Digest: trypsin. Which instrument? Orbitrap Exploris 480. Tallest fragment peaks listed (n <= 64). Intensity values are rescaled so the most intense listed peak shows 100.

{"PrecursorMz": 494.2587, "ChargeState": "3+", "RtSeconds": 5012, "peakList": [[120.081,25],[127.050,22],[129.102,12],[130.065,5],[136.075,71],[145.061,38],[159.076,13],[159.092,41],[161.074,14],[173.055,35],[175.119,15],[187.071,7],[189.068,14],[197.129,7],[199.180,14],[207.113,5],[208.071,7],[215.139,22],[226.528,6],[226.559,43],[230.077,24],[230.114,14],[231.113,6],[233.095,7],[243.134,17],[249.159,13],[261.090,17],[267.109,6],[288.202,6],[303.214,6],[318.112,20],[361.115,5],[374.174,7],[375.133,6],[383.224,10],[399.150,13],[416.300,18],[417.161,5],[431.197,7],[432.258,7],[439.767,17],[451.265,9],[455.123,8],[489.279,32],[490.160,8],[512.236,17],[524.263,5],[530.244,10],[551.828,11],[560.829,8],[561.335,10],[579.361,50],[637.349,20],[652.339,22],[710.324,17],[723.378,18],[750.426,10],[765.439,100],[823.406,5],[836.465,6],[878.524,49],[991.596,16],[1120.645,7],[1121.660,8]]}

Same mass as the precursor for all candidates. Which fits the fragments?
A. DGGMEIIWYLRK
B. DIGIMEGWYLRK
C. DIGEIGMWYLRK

Answer: A, DGGMEIIWYLRK.

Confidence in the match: almost certain, 99%
Assignments: y2 = 303.214, y3 = 416.300, y4 = 579.361, y5 = 765.439, y5++ = 383.224, y6 = 878.524, y6++ = 439.767, y8 = 1120.645, y8++ = 560.829, b2 = 173.055, b3 = 230.077, b4 = 361.115, b5 = 490.160, y1-H2O = 129.102, y8-H2O++ = 551.828, a2 = 145.061, int GM-CO = 161.074, int GM = 189.068, int EI-CO = 215.139, int ME-CO = 233.095, int EI = 243.134, int ME = 261.090, int GME = 318.112, int MEI = 374.174, int GGME = 375.133, int GMEI = 431.197, immonium Y = 136.075, immonium W = 159.092, y8++ iso1 = 561.335